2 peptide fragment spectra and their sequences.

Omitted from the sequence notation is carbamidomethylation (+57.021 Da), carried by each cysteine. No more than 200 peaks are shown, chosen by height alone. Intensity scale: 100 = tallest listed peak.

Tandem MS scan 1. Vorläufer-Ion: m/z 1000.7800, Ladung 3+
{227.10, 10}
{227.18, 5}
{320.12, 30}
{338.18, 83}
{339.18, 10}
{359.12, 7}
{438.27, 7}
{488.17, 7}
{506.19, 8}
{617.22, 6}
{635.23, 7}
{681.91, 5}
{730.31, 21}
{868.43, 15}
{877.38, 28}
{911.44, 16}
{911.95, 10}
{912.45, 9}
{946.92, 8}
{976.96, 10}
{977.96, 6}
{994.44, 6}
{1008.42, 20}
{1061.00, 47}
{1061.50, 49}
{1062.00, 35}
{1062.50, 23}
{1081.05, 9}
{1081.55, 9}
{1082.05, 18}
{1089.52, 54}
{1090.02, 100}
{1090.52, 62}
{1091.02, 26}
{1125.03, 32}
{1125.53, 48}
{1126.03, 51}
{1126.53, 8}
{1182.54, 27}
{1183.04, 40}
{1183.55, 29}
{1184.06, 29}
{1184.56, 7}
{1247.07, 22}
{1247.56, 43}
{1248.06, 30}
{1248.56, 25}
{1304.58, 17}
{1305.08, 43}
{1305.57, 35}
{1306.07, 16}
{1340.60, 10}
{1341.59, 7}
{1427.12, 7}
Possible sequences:
  FGDADEDAGPAMSRPFGVAVMFGGYDYR picked at isotope +2 (0.90)
Labelled peaks:
338.18 → y2
730.31 → y6
877.38 → y7
1008.42 → y8
911.44 → y16 2+
976.96 → y17 2+
1061.00 → y19 2+
1089.52 → y20 2+
1125.03 → y21 2+
1182.54 → y22 2+
1247.07 → y23 2+
1304.58 → y24 2+
320.12 → b3
506.19 → b5
635.23 → b6
488.17 → b5-H2O
617.22 → b6-H2O
994.44 → precursor-NH3 3+
339.18 → y2 iso1
911.95 → y16 2+ iso1
912.45 → y16 2+ iso2
1061.50 → y19 2+ iso1
1062.00 → y19 2+ iso2
1062.50 → y19 2+ iso3
1090.02 → y20 2+ iso1
1090.52 → y20 2+ iso2
1091.02 → y20 2+ iso3
1125.53 → y21 2+ iso1
1126.03 → y21 2+ iso2
1126.53 → y21 2+ iso3
1183.04 → y22 2+ iso1
1183.55 → y22 2+ iso2
1184.06 → y22 2+ iso3
1305.08 → y24 2+ iso1
1305.57 → y24 2+ iso2
1306.07 → y24 2+ iso3

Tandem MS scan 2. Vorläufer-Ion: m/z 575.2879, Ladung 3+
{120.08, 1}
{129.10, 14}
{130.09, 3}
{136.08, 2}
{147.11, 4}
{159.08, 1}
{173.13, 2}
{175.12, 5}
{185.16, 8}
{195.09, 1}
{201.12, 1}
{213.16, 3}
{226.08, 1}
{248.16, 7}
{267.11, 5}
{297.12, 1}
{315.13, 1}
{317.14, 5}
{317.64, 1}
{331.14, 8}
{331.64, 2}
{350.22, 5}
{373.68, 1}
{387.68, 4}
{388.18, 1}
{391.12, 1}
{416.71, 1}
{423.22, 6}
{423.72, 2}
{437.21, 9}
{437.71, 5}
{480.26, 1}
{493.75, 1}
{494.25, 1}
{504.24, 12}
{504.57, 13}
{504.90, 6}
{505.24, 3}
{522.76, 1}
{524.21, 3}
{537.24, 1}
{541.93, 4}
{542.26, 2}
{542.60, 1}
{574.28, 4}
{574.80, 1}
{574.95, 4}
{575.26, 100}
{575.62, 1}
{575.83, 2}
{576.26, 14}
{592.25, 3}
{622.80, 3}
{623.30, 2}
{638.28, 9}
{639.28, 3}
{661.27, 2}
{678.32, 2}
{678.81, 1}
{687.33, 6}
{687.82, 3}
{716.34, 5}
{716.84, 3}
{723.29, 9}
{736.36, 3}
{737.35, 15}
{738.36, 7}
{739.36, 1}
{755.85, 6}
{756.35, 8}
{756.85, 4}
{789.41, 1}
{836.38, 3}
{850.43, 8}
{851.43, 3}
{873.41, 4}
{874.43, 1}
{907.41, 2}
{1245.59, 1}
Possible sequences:
  VLHEAEGHIVTCETK picked at isotope +1 (0.99)
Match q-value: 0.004
Labelled peaks:
147.11 → y1
248.16 → y2
537.24 → y4
638.28 → y5
737.35 → y6
850.43 → y7
494.25 → y8 2+
522.76 → y9 2+
622.80 → y11 2+
687.33 → y12 2+
755.85 → y13 2+
504.24 → y13 3+
541.93 → y14 3+
213.16 → b2
350.22 → b3
736.36 → b7
873.41 → b8
437.21 → b8 2+
493.75 → b9 2+
129.10 → y1-H2O
130.09 → y1-NH3
416.71 → y7-H2O 2+
678.32 → y12-H2O 2+
185.16 → a2
574.95 → precursor 3+
173.13 → VT-CO internal
195.09 → GH internal
201.12 → VT internal
267.11 → HE internal
437.71 → b8 2+ iso1
504.57 → y13 3+ iso1
504.90 → y13 3+ iso2
505.24 → y13 3+ iso3
542.26 → y14 3+ iso1
542.60 → y14 3+ iso2
623.30 → y11 2+ iso1
678.81 → y12-H2O 2+ iso1
756.35 → y13 2+ iso1
756.85 → y13 2+ iso2
851.43 → y7 iso1

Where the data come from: Proteolytic enzyme: trypsin. Mass spectrometer: Q Exactive Plus.